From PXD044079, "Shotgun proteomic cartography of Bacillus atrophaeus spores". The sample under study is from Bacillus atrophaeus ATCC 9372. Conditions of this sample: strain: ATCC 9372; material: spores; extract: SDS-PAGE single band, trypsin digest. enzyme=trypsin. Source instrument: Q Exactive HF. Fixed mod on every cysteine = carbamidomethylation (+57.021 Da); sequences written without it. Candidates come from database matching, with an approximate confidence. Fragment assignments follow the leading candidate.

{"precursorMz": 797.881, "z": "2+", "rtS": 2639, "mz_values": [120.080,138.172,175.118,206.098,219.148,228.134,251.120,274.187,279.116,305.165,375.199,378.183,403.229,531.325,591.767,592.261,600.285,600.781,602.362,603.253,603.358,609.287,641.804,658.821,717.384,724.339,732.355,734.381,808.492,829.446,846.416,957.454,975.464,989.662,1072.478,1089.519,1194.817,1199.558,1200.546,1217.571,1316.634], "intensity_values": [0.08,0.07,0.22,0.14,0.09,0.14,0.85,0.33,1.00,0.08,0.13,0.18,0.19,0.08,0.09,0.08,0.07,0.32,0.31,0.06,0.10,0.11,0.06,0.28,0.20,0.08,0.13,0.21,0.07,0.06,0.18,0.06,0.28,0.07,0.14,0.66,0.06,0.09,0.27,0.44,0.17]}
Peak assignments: y1 +R 175.118; y2 +V 274.187; y3 +E 403.229; y4 +K 531.325; y5 +A 602.362; y6 +D 717.384; y7 +E 846.416; y8 +E 975.464; y9 +N 1089.519; y10 +Q 1217.571; y10^2+ 609.287; y11 +V 1316.634; y11^2+ 658.821; y12^2+ +F 732.355; b2 +MF 279.116; b3 +V 378.183; y8-18 957.454; y9-17 1072.478; y10-18 1199.558; y10-17 1200.546; y10-18^2+ 600.285; y10-17^2+ 600.781; b5-17 603.253; a2 251.120; internal VQ 228.134; internal FVQ 375.199; imm(F) 120.080
Proposed peptides:
  MFVQNEEDAKEVR (99%)
Calculated mass: 1593.7457 Da; Intensity explained: 85%; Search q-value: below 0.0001; Protein: Beta-lactamase (BATR1942_00315, A0ABM5LT42); Position in protein: 88-100; Order taken from the database: none